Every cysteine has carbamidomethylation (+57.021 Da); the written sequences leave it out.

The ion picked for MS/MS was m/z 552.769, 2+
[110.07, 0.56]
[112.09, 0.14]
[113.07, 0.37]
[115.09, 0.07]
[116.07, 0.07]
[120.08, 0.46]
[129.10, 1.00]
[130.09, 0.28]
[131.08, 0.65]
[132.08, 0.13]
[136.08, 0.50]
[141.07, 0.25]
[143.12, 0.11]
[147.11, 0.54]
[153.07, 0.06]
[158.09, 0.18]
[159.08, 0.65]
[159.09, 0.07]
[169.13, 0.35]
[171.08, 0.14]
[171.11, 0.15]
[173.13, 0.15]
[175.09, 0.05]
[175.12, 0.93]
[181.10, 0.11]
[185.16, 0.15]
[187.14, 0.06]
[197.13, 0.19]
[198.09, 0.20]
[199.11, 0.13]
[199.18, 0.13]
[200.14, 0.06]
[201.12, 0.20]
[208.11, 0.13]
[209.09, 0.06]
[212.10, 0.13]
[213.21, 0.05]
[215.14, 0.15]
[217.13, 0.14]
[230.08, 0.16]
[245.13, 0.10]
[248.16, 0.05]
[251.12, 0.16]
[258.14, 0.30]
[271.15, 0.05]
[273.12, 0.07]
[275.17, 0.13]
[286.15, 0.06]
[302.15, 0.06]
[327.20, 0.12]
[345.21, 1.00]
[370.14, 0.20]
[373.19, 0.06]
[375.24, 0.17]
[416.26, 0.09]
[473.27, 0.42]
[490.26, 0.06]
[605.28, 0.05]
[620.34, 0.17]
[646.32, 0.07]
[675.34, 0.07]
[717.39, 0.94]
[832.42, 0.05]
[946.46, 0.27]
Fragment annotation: 120.08 immonium F | 129.10 y1-H2O | 130.09 y1-NH3 | 131.08 a2 | 141.07 b2-H2O | 147.11 y1 | 159.08 b2 | 171.11 internal PT-CO | 181.10 internal PT-H2O | 198.09 b3-H2O | 199.11 internal PT | 217.13 internal PF-CO | 230.08 internal GGD | 245.13 internal PF | 248.16 y2 | 273.12 b4 | 302.15 internal PFG | 327.20 y3-H2O | 345.21 y3 | 370.14 b5-H2O | 373.19 internal PFGA | 473.27 y5 | 620.34 y6 | 717.39 y7 | 832.42 y8 | 946.46 y10
Proposed sequence: GTGGDPFGAPTK
Probability correct: 0.99
Also possible: none found
Chemical formula: C48H73N13O17
Share of listed intensity explained: 56%
Bonds covered: 8 of 11

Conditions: The digesting enzyme was trypsin. The mass spectrometer used for acquisition was Q Exactive.